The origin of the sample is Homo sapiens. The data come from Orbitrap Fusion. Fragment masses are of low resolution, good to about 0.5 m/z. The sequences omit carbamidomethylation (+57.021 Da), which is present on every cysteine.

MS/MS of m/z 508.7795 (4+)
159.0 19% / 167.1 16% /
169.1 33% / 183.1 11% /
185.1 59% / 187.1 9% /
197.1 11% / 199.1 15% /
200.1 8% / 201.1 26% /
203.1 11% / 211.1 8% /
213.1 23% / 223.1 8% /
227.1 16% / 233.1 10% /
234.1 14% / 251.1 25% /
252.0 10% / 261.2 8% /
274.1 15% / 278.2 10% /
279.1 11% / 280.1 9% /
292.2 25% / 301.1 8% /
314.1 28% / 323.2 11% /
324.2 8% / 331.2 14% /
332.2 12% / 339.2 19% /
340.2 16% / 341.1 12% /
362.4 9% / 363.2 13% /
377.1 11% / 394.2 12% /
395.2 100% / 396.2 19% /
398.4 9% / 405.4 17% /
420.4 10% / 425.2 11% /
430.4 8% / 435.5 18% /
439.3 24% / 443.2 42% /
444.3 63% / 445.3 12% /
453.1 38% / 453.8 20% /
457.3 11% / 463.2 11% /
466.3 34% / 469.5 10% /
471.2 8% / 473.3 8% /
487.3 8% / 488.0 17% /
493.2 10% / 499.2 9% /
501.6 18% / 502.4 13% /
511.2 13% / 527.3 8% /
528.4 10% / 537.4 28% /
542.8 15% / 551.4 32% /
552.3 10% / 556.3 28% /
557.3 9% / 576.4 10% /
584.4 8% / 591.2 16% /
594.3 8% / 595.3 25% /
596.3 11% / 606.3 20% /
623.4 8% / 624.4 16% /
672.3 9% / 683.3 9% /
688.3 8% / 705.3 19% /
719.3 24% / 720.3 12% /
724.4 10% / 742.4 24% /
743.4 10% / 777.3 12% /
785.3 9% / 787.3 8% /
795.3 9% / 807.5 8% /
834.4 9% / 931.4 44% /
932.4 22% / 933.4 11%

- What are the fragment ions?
  292.2  y2 +HK[Label:13C(6)15N(2)]
705.3  y5 +NWL
834.4  y6 +E
931.4  y7 +P
466.3  y7++
395.2  b3 +R[Label:13C(6)15N(4)]LD
606.3  b5 +PN
742.4  b6 +K[Label:13C(6)15N(2)]
453.1  b7++ +Y
551.4  b9++ +PV
443.2  b11+++ +PE
274.1  y2-H2O
688.3  y5-NH3
724.4  b6-H2O
159.0  imm W
396.2  b3 isotope
743.4  b6 isotope
932.4  y7 isotope

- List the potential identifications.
  R[Label:13C(6)15N(4)]LDPNK[Label:13C(6)15N(2)]YPVPENWLHK[Label:13C(6)15N(2)]
How sure: confident